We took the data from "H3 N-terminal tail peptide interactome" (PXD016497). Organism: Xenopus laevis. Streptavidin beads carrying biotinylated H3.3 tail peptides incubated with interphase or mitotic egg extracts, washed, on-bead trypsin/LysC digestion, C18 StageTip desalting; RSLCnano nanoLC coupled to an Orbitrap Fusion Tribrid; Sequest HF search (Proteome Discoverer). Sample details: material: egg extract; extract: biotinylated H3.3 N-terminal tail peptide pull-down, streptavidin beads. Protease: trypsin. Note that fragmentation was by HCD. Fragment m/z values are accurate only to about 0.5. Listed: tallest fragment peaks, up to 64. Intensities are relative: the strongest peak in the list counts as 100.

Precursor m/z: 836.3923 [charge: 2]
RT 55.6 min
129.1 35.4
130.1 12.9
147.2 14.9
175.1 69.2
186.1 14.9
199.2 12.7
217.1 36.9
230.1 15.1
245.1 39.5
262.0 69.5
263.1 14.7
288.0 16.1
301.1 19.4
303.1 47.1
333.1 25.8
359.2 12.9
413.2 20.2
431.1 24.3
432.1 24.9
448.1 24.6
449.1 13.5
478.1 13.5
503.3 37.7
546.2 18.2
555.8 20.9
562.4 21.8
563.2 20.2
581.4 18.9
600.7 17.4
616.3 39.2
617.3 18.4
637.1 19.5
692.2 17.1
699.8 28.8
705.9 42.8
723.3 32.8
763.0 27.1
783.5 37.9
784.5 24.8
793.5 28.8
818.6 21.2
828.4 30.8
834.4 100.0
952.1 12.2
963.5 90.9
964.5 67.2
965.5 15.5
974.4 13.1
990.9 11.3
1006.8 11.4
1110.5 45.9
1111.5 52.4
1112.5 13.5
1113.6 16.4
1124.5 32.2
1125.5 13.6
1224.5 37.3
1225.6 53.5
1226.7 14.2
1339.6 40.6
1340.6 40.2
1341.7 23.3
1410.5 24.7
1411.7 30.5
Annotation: y1 (175.1) | b2 (262.0) | y2 (303.1) | b3 (333.1) | b4-NH3 (431.1) | y3 (432.1) | b4 (448.1) | y4 (503.3) | y9 2+ (555.8) | y5 (616.3) | y5 isotope (617.3) | b6-NH3 (692.2) | y12 2+ (705.9) | y13 2+ (763.0) | y7 (834.4) | y8 (963.5) | y8 isotope (964.5) | y9 (1110.5) | y10 (1224.5) | y11 (1339.6) | y11 isotope (1340.6) | y12 (1410.5)
Peptide candidates: {"FNADNFESMLAEKR": "very strong"}
Mods: none
Chemical formula: C72H110N20O24S
Mass error: -1.3 ppm
Bonds covered: 12 of 13
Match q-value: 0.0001
Protein match: Rpl10-prov protein (rpl10.S, Q7ZXK4)
Residues: 176-189